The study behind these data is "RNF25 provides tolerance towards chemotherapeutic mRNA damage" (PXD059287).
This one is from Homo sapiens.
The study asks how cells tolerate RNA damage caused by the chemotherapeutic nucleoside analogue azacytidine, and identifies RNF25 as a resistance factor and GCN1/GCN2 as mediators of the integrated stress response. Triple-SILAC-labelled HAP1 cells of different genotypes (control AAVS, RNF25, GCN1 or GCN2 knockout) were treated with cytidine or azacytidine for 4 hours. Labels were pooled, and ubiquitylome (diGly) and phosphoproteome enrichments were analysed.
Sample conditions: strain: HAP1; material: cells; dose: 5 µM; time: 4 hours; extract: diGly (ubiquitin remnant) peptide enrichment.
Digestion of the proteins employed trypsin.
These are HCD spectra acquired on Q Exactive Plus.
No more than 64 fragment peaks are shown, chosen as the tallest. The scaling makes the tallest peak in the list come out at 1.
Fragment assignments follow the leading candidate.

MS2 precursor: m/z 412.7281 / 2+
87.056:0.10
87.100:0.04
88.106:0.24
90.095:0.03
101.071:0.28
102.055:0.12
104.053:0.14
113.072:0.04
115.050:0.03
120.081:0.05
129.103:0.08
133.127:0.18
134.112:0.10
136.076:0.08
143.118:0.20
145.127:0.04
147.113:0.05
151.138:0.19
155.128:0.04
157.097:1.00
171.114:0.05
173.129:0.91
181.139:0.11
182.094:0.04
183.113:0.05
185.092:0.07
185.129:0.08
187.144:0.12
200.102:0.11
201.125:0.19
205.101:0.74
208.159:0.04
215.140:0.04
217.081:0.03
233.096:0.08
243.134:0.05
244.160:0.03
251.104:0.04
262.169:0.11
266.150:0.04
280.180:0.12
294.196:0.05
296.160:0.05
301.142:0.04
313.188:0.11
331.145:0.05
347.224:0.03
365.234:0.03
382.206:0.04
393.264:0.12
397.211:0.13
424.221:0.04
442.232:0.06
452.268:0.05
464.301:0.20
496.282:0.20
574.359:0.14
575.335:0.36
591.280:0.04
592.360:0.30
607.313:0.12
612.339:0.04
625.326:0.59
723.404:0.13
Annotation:
mz,ion
151.138,y1
280.180,y2
393.264,y3
464.301,y4
592.360,y5
723.404,y6
233.096,b2
133.127,y1-H2O
134.112,y1-NH3
262.169,y2-H2O
575.335,y5-NH3
205.101,a2
313.188,internal QAL
331.145,internal MQA
442.232,internal QALE
101.071,imm Q
102.055,imm E
104.053,imm M
ID: TMQALEK(+4.03)
Assignment confidence: 99%
PTMs: a SILAC label on K7; Molecular formula: C34H57[2H]4N9O12S; Precursor mass error: +0.6 ppm; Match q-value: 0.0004; Stretches of unproven order: none